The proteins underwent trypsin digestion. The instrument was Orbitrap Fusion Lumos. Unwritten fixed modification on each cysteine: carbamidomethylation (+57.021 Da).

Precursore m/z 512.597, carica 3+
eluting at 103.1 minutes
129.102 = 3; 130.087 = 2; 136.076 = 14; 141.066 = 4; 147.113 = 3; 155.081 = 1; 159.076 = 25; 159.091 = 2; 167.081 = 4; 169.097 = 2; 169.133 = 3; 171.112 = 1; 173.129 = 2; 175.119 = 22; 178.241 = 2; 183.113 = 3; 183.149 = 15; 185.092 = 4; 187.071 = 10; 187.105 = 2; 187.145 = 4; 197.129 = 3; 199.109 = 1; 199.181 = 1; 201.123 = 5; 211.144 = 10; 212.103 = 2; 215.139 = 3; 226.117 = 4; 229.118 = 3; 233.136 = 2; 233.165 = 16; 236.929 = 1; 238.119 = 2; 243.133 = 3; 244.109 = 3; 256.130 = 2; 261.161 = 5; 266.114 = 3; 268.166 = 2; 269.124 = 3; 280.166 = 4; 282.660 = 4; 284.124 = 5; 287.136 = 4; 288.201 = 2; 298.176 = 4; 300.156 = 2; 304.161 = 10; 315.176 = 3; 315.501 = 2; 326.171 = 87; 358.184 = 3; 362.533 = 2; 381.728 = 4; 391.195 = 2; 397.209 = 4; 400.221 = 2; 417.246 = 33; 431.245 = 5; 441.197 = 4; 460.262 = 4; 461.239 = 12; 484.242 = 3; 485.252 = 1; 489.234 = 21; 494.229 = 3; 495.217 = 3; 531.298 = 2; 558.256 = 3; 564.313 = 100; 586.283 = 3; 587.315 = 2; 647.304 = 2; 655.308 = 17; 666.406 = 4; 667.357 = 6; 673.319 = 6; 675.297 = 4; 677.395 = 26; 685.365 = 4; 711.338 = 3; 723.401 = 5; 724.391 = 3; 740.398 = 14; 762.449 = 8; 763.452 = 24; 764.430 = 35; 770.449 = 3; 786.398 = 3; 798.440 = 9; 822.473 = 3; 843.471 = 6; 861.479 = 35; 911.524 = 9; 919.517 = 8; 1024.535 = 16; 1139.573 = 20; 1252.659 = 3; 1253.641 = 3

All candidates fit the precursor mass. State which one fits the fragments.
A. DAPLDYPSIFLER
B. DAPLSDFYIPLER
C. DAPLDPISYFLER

A - DAPLDYPSIFLER. Ion types: b and y; matched: 16 for A, 9 for B and 11 for C.

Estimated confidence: high, 99%
Fragment annotation: y1 = 175.12 | y2 = 304.16 | y3 = 417.25 | y4 = 564.31 | y4++ = 282.66 | y5 = 677.40 | y6 = 764.43 | y7 = 861.48 | y7++ = 431.25 | y8 = 1024.54 | y9 = 1139.57 | y10 = 1252.66 | b2 = 187.07 | b3 = 284.12 | b4 = 397.21 | b6 = 675.30 | y2-NH3 = 287.14 | y3-NH3 = 400.22 | y7-H2O = 843.47 | b3-H2O = 266.11 | b5-H2O = 494.23 | a2 = 159.08 | a3 = 256.13 | a6 = 647.30 | internal PS-H2O = 167.08 | internal AP = 169.10 | internal SI-CO = 173.13 | internal SI-H2O = 183.11 | internal PL-CO = 183.15 | internal PS = 185.09 | internal SI = 201.12 | internal PL = 211.14 | internal LE-CO = 215.14 | internal LD = 229.12 | internal IF-CO = 233.17 | internal LE = 243.13 | internal IF = 261.16 | internal PSI-H2O = 280.17 | internal PSI = 298.18 | internal PLD = 326.17 | internal YPSI = 461.24 | internal PLDY = 489.23 | internal PLDYP = 586.28 | internal PLDYPS = 673.32 | immonium Y = 136.08